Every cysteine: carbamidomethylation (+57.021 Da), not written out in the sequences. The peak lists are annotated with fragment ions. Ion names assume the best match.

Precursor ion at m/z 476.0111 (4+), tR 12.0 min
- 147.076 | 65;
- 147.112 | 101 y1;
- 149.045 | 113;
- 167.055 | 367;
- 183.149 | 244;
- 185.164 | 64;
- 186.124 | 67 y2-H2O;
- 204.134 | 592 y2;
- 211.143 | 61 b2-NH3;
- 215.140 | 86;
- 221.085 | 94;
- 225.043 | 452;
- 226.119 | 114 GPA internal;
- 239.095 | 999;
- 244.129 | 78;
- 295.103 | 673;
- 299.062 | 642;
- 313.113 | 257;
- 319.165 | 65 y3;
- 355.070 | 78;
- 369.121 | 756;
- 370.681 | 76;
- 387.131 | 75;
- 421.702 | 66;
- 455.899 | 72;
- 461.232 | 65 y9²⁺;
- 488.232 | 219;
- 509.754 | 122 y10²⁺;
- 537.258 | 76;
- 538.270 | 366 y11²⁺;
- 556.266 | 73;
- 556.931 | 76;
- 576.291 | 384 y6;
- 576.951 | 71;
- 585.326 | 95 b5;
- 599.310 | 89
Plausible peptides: {"KVLEDKIGPAHHVSADGK": "highly likely"}
Modifications: none; Theoretical neutral mass: 1900.0167 Da; Error: -0.7 ppm; Backbone bonds with an ion: 8 of 17; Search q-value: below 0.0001; Protein: NADH-quinone oxidoreductase chain E (nuoE, A0A0H3C808)

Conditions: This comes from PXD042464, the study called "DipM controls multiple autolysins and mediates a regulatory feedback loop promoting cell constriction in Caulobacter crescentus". The biological material was derived from Caulobacter vibrioides. Recorded for this sample: strain: NA1000 derivative; material: cells; extract: anti-FLAG co-immunoprecipitation after formaldehyde crosslinking. Peptides were generated by digestion with trypsin. Instrument: Q Exactive Plus, HCD.